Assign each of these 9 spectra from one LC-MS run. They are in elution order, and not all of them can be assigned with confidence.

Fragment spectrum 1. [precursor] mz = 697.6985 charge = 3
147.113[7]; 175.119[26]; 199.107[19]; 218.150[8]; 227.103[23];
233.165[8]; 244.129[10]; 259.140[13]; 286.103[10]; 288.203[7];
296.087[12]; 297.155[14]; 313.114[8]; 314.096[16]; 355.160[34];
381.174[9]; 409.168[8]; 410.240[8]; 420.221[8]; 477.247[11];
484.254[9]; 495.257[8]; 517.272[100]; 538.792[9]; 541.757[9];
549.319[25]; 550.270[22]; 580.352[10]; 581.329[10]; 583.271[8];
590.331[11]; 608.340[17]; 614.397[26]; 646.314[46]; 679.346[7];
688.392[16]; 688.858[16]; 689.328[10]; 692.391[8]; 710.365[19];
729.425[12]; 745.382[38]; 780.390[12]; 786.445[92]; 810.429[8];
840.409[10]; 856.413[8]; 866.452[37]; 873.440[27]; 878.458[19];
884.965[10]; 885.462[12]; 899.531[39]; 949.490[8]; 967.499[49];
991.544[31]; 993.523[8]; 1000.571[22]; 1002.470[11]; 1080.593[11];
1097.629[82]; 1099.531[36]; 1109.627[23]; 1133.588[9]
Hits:
1) LKSTYVDALPEQVEPSTGR picked at isotope +1: 99%
Neutral mass: 2090.074 Da (M+1 peak); Residues whose order the peaks leave open: L1-V6, D7-A8, S16-G18
Fragment ions:
| m/z | ion |
|---|---|
| 517.272 | y(5) |
| 646.314 | y(6) |
| 745.382 | y(7) |
| 1099.531 | y(10) |
| 355.160 | internal-PEQ |
| 991.544 | b(9) |
| 873.440 | y(8) |
| 175.119 | y(1) |
| 550.270 | y(10)++ |
| 878.458 | b(8) |
| 259.140 | y(5)++ |
| 1002.470 | y(9) |
| 541.757 | y(10)-NH3++ |
| 856.413 | y(8)-NH3 |
| 692.391 | b(6) |
| 420.221 | y(4) |
| 583.271 | internal-PEQVE |
| 949.490 | b(18)-H2O++ |

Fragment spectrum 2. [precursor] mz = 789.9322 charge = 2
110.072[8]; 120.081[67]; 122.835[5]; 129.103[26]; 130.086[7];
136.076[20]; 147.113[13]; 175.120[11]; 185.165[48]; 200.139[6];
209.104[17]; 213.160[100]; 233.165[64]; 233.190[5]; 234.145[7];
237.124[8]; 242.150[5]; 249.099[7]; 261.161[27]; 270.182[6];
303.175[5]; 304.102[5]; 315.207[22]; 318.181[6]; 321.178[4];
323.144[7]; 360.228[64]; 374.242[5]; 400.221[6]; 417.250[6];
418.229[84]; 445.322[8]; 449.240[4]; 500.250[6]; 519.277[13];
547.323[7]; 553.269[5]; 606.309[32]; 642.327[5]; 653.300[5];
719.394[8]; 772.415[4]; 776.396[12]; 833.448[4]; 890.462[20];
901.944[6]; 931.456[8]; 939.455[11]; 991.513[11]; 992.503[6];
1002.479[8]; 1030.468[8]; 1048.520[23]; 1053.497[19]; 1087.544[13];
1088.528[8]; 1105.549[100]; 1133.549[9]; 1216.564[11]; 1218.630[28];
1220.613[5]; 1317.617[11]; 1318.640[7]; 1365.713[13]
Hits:
1) VLFIGGTGNISTPSSK picked at isotope +1: 99%
Neutral mass: 1577.850 Da (M+1 peak); Residues whose order the peaks leave open: V1-L2
Fragment ions:
| m/z | ion |
|---|---|
| 213.160 | b(2) |
| 1105.549 | y(12) |
| 418.229 | y(4) |
| 120.081 | immonium F |
| 360.228 | b(3) |
| 233.165 | internal-LF-CO |
| 185.165 | a(2) |
| 606.309 | y(6) |
| 1218.630 | y(13) |
| 261.161 | internal-LF |
| 129.103 | y(1)-H2O |
| 1048.520 | y(11) |
| 890.462 | y(9) |
| 1087.544 | y(12)-H2O |
| 519.277 | y(5) |
| 147.113 | y(1) |
| 1365.713 | y(14) |
| 991.513 | y(10) |
| 1088.528 | y(12)-NH3 |
| 719.394 | y(7) |
| 234.145 | y(2) |
| 130.086 | y(1)-NH3 |
| 318.181 | internal-FIG |
| 400.221 | y(4)-H2O |
| 374.242 | internal-LFI |
| 321.178 | y(3) |
| 833.448 | y(8) |

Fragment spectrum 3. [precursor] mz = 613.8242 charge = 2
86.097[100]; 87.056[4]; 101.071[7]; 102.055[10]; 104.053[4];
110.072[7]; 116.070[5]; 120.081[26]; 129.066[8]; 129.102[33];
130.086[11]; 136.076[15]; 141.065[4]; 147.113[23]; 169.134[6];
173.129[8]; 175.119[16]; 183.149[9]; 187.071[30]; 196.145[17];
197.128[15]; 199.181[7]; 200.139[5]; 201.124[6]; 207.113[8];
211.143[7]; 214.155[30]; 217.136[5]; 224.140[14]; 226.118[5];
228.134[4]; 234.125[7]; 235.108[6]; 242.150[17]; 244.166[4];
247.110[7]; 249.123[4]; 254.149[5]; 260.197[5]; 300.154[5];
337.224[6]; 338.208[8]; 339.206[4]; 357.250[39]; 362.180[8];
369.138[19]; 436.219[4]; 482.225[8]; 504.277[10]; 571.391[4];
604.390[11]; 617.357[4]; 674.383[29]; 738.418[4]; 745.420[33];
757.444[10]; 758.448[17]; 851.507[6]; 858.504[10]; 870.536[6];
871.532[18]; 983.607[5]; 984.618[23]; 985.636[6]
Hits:
1) EAGE[Dehydrated]IAGLTVER: 45%
2) E[Dehydrated]AGEIAGLTVER: 45%
Neutral mass: 1225.634 Da
Fragment ions (first sequence):
| m/z | ion |
|---|---|
| 86.097 | immonium L/I |
| 745.420 | y(7) |
| 674.383 | y(6) |
| 369.138 | b(4) |
| 242.150 | internal-IAG |
| 175.119 | y(1) |
| 858.504 | y(8) |
| 504.277 | y(4) |
| 102.055 | a(1) |
| 482.225 | b(5) |
| 617.357 | y(5) |

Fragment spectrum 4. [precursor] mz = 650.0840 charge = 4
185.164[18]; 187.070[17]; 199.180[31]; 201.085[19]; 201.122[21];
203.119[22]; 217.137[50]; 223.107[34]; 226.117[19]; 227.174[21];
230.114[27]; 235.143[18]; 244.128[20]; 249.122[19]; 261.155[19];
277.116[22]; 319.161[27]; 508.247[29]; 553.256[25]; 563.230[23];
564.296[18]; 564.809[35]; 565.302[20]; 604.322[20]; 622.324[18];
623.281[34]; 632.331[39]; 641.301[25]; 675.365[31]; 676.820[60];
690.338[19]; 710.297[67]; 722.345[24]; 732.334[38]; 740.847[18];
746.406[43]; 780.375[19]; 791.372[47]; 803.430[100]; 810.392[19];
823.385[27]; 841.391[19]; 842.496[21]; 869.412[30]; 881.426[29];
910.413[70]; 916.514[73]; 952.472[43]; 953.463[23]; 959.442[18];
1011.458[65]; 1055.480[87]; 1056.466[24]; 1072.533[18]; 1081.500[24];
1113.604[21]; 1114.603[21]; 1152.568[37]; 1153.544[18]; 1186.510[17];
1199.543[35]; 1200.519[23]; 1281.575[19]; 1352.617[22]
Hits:
1) SYDKPVLIVTQAEAEAAEKGFSDK picked at isotope +1: 99%
Neutral mass: 2596.307 Da (M+1 peak); Residues whose order the peaks leave open: S1-V6, E18-K19, G20-K24
Fragment ions:
| m/z | ion |
|---|---|
| 803.430 | b(7) |
| 916.514 | b(8) |
| 676.820 | y(13)++ |
| 791.372 | y(15)++ |
| 952.472 | y(9) |
| 732.334 | y(14)-NH3++ |
| 1152.568 | y(11) |
| 223.107 | a(2) |
| 881.426 | y(8) |
| 553.256 | y(5) |
| 641.301 | y(12)++ |
| 1081.500 | y(10) |
| 1352.617 | y(13) |
| 244.128 | y(2)-H2O |
| 690.338 | b(6) |
| 810.392 | y(7) |
| 1281.575 | y(12) |
| 740.847 | y(14)++ |

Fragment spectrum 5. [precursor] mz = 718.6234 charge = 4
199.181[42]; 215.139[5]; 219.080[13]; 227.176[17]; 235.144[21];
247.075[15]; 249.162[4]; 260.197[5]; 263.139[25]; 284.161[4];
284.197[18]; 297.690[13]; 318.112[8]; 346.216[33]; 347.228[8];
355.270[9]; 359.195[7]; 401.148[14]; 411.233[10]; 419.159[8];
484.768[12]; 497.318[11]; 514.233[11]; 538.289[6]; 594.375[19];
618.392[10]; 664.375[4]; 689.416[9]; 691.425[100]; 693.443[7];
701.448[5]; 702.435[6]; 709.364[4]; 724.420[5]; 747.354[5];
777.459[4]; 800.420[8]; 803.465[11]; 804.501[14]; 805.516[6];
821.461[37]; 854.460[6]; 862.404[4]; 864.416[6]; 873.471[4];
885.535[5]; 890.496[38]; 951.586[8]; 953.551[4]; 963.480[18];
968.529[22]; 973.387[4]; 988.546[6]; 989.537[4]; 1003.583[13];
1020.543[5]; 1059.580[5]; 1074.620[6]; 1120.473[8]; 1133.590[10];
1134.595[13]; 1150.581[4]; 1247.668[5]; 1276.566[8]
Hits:
1) LIGVFGTNEGRENDPDGFFLPPPKPR picked at isotope +2: 85%
Neutral mass: 2870.464 Da (M+2 peak); Residues whose order the peaks leave open: V4-F18, P23-R26
Fragment ions:
| m/z | ion |
|---|---|
| 691.425 | y(6) |
| 199.181 | a(2) |
| 346.216 | y(6)++ |
| 594.375 | y(5) |
| 284.197 | b(3) |
| 227.176 | b(2) |
| 804.501 | y(7) |
| 297.690 | y(5)++ |
| 497.318 | y(4) |
| 951.586 | y(8) |
| 249.162 | y(4)++ |

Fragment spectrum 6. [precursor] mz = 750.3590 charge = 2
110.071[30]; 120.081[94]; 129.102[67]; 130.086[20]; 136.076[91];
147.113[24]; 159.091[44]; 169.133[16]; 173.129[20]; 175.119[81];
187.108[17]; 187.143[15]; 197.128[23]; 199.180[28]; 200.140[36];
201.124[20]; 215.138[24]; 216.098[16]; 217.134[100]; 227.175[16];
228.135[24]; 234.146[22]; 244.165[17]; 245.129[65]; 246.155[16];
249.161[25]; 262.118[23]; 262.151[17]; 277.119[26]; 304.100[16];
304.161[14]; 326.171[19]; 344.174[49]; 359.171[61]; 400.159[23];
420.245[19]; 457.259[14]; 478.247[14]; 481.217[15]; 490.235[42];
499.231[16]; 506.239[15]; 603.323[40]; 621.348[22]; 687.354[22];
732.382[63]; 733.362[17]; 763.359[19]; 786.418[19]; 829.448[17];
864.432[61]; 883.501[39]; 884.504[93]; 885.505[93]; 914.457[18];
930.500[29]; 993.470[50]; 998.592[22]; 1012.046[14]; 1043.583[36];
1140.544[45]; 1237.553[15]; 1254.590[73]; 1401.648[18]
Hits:
1) PFNFENFINNSR picked at isotope +1: 99%
Neutral mass: 1498.703 Da (M+1 peak); Residues whose order the peaks leave open: N6-F7
Fragment ions:
| m/z | ion |
|---|---|
| 217.134 | a(2) |
| 120.081 | immonium F |
| 175.119 | y(1) |
| 1254.590 | y(10) |
| 245.129 | b(2) |
| 732.382 | y(6)-H2O |
| 864.432 | y(7) |
| 359.171 | b(3) |
| 993.470 | y(8) |
| 1140.544 | y(9) |
| 490.235 | y(4) |
| 603.323 | y(5) |
| 1401.648 | y(11) |
| 262.151 | y(2) |
| 733.362 | y(6)-NH3 |
| 506.239 | b(4) |
| 1237.553 | b(10) |
| 478.247 | a(4) |

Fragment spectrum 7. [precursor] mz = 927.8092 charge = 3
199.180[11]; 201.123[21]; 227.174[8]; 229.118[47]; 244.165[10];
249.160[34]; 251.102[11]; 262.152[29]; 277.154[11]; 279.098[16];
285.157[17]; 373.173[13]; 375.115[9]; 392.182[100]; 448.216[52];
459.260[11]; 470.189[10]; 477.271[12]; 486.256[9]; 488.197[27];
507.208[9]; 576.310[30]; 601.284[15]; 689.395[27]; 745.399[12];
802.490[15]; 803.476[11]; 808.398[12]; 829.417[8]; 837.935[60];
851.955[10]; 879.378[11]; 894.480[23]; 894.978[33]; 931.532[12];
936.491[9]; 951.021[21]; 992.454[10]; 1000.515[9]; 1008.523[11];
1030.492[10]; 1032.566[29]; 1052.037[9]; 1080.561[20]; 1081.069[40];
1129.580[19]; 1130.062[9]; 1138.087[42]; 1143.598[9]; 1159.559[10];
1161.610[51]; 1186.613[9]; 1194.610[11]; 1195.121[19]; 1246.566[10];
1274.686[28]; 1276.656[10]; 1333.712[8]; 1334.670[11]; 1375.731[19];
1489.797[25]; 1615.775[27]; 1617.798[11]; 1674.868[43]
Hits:
1) IDYIDGSDLIGQNTIETEILKGESR picked at isotope +2: 99%
Neutral mass: 2780.406 Da (M+2 peak); Residues whose order the peaks leave open: I1-D2, G11-Q12, S24-R25
Fragment ions:
| m/z | ion |
|---|---|
| 392.182 | b(3) |
| 837.935 | y(15)++ |
| 448.216 | y(4) |
| 1161.610 | y(10) |
| 229.118 | b(2) |
| 1674.868 | y(15) |
| 1138.087 | y(21)++ |
| 1081.069 | y(20)++ isotope |
| 249.160 | internal-YI-CO |
| 894.978 | y(16)++ isotope |
| 576.310 | y(5) |
| 1032.566 | y(9) |
| 262.152 | y(2) |
| 1274.686 | y(11) |
| 689.395 | y(6) |
| 1489.797 | y(13) |
| 894.480 | y(16)++ |
| 201.123 | a(2) |
| 951.021 | y(17)++ |
| 1080.561 | y(20)++ |
| 1195.121 | b(22)++ |
| 1129.580 | y(21)-NH3++ |
| 1375.731 | y(12) |
| 279.098 | internal-DY |
| 802.490 | y(7) |
| 373.173 | internal-IDGS |
| 745.399 | y(13)++ |
| 931.532 | y(8) |
| 199.180 | internal-LI-CO |
| 879.378 | b(8) |
| 1008.523 | y(18)++ |
| 277.154 | internal-YI |
| 251.102 | internal-DY-CO |
| 1194.610 | y(22)++ |
| 992.454 | b(9) |
| 507.208 | internal-DYID |
| 1052.037 | y(19)++ |
| 1143.598 | y(10)-H2O |
| 375.115 | internal-DGSD |
| 1186.613 | b(22)-NH3++ |
| 227.174 | internal-LI |
| 829.417 | y(15)-NH3++ |

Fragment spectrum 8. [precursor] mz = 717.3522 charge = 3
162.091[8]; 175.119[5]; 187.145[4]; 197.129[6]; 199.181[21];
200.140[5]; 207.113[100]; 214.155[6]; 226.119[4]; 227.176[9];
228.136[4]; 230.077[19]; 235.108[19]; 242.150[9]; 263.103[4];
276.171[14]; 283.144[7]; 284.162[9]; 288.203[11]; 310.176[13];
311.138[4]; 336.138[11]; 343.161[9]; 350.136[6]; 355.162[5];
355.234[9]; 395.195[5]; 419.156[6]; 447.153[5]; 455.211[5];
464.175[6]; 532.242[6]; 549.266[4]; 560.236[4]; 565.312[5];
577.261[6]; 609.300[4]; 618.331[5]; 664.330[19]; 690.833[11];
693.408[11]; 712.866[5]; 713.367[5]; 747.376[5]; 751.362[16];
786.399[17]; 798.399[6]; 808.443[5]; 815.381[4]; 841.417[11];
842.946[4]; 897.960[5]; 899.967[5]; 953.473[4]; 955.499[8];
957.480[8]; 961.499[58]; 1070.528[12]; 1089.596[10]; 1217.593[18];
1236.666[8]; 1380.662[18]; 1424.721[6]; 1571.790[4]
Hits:
1) SFDNIFGMFKPISPQEYK picked at isotope +2: 99%
Neutral mass: 2149.035 Da (M+2 peak); Residues whose order the peaks leave open: S1-F2, G7-M8, P11-I12, P14-E16, Y17-K18
Fragment ions:
| m/z | ion |
|---|---|
| 207.113 | a(2) |
| 961.499 | y(8) |
| 235.108 | b(2) |
| 664.330 | y(5) |
| 230.077 | internal-DN |
| 1380.662 | b(12)-NH3 |
| 786.399 | y(13)++ |
| 751.362 | y(6) |
| 276.171 | internal-FK |
| 310.176 | y(2) |
| 336.138 | internal-FGM |
| 690.833 | b(12)-NH3++ |
| 1089.596 | y(9) |
| 343.161 | internal-DNI |
| 957.480 | y(16)++ |
| 1236.666 | y(10) |
| 464.175 | b(4) |
| 577.261 | b(5) |
| 350.136 | b(3) |
| 1424.721 | y(12) |
| 713.367 | y(12)++ isotope |
| 447.153 | b(4)-NH3 |
| 355.162 | internal-PQE |
| 200.140 | internal-NI-CO |
| 712.866 | y(12)++ |
| 899.967 | y(15)++ |
| 560.236 | b(5)-NH3 |
| 842.946 | y(14)++ |
| 228.136 | internal-NI |
| 263.103 | internal-FD |
| 226.119 | internal-PQ |
| 1571.790 | y(13) |
| 549.266 | y(4)-H2O |

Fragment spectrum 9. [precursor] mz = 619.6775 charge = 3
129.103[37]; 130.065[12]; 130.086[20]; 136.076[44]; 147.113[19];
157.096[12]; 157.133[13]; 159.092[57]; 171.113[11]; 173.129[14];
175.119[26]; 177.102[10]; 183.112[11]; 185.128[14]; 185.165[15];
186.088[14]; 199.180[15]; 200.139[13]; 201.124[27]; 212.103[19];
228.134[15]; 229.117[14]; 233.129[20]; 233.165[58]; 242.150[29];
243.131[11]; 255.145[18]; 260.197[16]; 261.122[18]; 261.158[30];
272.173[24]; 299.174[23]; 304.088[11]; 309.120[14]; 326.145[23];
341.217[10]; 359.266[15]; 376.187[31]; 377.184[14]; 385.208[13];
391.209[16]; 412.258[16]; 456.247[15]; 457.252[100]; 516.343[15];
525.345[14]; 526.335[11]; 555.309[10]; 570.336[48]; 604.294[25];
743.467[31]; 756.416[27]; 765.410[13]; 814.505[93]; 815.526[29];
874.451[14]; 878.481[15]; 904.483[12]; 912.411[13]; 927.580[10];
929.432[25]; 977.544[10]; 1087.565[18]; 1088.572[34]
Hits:
1) AGIVALIEPSFWLGQPR picked at isotope +3: 90%
Neutral mass: 1856.011 Da (M+3 peak); Residues whose order the peaks leave open: A1-I3, I7-E8, P9-F11, G14-Q15
Fragment ions:
| m/z | ion |
|---|---|
| 457.252 | y(4) |
| 159.092 | immonium W |
| 570.336 | y(5) |
| 1088.572 | y(9) isotope |
| 242.150 | b(3) |
| 756.416 | y(6) |
| 175.119 | y(1) |
| 272.173 | y(2) |
| 299.174 | internal-LGQ |
| 1087.565 | y(9) |
| 255.145 | y(2)-NH3 |
| 412.258 | b(5) |
| 525.345 | b(6) |
| 341.217 | b(4) |

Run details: Sample organism: Maribacter sp. MAR_2009_72. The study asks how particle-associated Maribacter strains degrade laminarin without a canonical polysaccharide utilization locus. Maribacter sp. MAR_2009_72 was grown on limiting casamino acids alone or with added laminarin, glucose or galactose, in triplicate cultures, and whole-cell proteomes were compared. Sample conditions: strain: MAR_2009_72 (DSM 29384); material: cells; medium: HaHa_100V with 0.3 g/L casamino acids; treatment: galactose; dose: 2 g/L; time: harvest at OD600 0.25. The digest was prepared with trypsin. Spectra were acquired by HCD fragmentation; the instrument was Q Exactive HF.